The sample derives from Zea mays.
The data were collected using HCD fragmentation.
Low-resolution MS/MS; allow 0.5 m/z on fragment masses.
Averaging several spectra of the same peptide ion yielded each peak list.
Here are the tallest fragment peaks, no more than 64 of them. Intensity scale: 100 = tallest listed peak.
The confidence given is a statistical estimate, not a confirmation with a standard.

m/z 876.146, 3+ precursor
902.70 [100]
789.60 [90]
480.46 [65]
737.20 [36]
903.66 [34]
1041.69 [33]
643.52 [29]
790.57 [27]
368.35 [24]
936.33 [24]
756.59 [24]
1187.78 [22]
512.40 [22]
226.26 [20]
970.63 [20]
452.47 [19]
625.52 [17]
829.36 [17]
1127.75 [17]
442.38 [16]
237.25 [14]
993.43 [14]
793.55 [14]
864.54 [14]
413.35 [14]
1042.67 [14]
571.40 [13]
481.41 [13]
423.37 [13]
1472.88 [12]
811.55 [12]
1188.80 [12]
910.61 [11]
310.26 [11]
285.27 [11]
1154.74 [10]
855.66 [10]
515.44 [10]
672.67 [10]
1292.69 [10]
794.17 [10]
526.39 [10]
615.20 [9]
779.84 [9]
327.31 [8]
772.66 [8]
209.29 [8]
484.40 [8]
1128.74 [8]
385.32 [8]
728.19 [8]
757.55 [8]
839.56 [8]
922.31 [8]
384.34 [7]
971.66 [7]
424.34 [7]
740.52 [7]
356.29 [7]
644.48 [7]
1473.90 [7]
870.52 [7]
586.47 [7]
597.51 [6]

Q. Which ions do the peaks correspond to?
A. 368.35 y3 +HVL; 515.44 y4 +F; 586.47 y5 +A; 643.52 y6 +G; 756.59 y7 +I; 855.66 y8 +V; 970.63 y9 +D; 1041.69 y10 +A; 1154.74 y11 +I; 480.46 b4; 789.60 b7 +PPD; 902.70 b8 +L; 1127.75 b10 +PQ; 615.20 b11^2+ +T; 672.67 b12^2+ +D; 1472.88 b13 +E; 737.20 b13^2+; 793.55 b14^2+ +I; 829.36 b15^2+ +A; 936.33 b17^2+ +DV; 625.52 y6-18; 910.61 y17-18^2+; 237.25 b2-17; 728.19 b13-18^2+; 226.26 a2; 870.52 precursor-18^3+; 481.41 b4 isotope; 644.48 y6 isotope; 757.55 y7 isotope; 790.57 b7 isotope; 903.66 b8 isotope; 971.66 y9 isotope; 1042.67 y10 isotope; 1128.74 b10 isotope; 1473.90 b13 isotope

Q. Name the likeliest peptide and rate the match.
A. RPLLPPDLPQTDEIADVIGAFHVL (0.99)

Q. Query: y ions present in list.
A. y3, y4, y5, y6, y7, y8, y9, y10 and y11.

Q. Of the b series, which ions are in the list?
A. b4, b7, b8, b10, b11, b12, b13, b14, b15 and b17.